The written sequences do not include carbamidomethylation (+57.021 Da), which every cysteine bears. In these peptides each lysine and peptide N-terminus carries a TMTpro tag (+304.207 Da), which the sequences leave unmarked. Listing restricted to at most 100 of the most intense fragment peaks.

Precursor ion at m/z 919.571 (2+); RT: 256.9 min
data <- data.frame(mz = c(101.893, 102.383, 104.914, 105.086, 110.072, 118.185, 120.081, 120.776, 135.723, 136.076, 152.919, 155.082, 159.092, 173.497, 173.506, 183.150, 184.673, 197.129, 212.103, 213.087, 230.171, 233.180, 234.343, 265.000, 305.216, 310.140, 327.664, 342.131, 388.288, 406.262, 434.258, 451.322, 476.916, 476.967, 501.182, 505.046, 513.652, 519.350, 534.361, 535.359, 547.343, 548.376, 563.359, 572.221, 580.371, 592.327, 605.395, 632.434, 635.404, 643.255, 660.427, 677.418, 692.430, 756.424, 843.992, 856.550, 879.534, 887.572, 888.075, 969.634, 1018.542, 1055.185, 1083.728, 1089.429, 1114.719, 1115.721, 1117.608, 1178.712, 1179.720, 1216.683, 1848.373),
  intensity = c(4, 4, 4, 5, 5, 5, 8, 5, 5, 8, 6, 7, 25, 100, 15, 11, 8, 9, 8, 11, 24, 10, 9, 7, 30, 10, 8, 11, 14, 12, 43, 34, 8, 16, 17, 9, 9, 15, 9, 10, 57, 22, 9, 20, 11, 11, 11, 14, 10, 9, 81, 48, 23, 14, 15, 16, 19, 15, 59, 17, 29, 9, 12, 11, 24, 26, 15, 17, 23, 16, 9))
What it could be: {"ELLPVLISAM(+15.99)K": "99%"}
PTMs: oxidation on M10 | Molecular formula: C72[13C]14H150N14[15N]4O22S | Calculated mass: 1837.1244 Da | Share of listed intensity explained: 39% | Bond coverage: 7 of 10 | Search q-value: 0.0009 | Precursor neutral mass: 1837.127 Da | Order not fixed by the main ion series: P4-V5, S8-M10
Labelled peaks:
ion	m/z
intact tag	305.216
a1+	406.262
b1+	434.258
y1+	451.322
a2+	519.350
y2-CH4SO+	534.361
b2+	547.343
y3-CH4SO+	605.395
a3+	632.434
b3+	660.427
y4-CH4SO+	692.430
y4+	756.424
b5+	856.550
p-CH4SO++	887.572
b6+	969.634
y8-CH4SO+	1114.719
y8-CH4SO+ iso1	1115.721
y8+	1178.712
y8+ iso1	1179.720

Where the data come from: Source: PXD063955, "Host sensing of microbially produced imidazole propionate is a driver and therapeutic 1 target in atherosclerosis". Species: Mus musculus. The peptides result from digestion with trypsin. Acquisition: HCD on Orbitrap Fusion.